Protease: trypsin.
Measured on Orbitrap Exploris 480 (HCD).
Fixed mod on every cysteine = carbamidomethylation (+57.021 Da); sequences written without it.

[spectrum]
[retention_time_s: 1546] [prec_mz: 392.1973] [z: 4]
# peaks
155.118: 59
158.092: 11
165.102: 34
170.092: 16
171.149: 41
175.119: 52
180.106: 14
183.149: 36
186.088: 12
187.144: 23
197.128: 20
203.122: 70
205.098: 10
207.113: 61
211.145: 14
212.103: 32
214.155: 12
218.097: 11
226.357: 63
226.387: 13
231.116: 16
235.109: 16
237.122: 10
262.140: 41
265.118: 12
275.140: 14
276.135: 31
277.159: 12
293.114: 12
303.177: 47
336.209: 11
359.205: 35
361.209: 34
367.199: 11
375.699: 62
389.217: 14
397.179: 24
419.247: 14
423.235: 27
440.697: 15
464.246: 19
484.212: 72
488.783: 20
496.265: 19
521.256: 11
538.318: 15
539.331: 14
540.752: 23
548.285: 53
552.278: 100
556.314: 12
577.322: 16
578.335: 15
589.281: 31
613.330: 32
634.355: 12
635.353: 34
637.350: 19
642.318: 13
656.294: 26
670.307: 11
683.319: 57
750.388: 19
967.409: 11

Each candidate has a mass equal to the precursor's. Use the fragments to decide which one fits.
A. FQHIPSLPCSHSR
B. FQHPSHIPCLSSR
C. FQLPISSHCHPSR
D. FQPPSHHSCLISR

Answer: C (FQLPISSHCHPSR). Matched ions (b and y): 2 for A, 2 for B, 14 for C and 2 for D.

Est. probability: 99%
Matched peaks:
y1-NH3 158.092
y1 175.119
y3++ 180.106
y6+++ 265.118
b2 276.135
y3 359.205
b3 389.217
y6++ 397.179
y7++ 440.697
y8++ 484.212
y4 496.265
y9++ 540.752
y10++ 589.281
y5 656.294
y8 967.409